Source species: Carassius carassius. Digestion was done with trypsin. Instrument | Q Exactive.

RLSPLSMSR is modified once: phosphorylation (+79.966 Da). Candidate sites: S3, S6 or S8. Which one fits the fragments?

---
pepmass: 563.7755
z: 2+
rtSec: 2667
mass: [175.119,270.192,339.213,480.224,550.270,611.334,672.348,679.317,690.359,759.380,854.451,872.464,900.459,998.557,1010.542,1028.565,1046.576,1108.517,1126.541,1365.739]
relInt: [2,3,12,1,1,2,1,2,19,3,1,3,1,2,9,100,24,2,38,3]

The peptide is RLS[+79.9663]PLSMSR, with the modification on S3. Supporting ion data: y4 at 480.224 and y6 at 690.359. Fit: S3, not S6. Localization to S3 is in line with y4 at 480.224 and y6 at 690.359; localization to S8 is not.

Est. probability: 0.99
Assigned peaks: y1 at 175.119, b2 at 270.192, b3-H3PO4 at 339.213, y4 at 480.224, y6-H2O at 672.348, y6 at 690.359, y7-H3PO4 at 759.380, b8-H3PO4 at 854.451, y8-H3PO4 at 872.464, p at 1126.541